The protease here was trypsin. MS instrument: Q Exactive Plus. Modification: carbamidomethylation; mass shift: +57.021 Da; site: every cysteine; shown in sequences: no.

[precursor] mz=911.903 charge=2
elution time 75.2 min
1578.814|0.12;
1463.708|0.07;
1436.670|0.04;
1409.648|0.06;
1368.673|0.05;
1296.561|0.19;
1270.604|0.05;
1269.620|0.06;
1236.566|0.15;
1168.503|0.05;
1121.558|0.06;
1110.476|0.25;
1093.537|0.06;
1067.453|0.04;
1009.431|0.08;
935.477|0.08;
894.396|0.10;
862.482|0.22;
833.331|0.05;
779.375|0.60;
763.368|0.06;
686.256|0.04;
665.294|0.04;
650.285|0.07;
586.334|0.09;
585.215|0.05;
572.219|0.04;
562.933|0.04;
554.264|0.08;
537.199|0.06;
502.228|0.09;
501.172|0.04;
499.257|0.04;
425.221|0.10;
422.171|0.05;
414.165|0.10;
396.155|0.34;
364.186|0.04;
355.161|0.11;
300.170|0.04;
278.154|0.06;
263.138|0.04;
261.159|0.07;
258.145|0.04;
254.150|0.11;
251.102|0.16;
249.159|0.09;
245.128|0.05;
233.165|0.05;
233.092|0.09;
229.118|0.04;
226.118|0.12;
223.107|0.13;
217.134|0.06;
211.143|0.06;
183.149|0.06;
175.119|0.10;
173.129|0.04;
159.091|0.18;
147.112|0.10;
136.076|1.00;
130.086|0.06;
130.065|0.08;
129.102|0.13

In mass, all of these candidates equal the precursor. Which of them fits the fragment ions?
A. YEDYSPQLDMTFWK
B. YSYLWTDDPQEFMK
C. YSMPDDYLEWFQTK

Best fit: B

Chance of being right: 0.99
Fragment assignments:
147.112 y1
278.154 y2
425.221 y3
554.264 y4
779.375 y6
894.396 y7
1009.431 y8
1110.476 y9
1296.561 y10
1409.648 y11
251.102 b2
414.165 b3
129.102 y1-H2O
130.086 y1-NH3
665.294 y5-NH3
233.092 b2-H2O
396.155 b3-H2O
223.107 a2
226.118 int. PQ
300.170 int. LW
355.161 int. PQE
364.186 int. SYL
502.228 int. PQEF
136.076 Imm-Y
159.091 Imm-W
Probably co-isolated: GTLLSLSEQELLDCDK (2+), giving y3 422.171, y4 537.199, y5 650.285, y6 763.368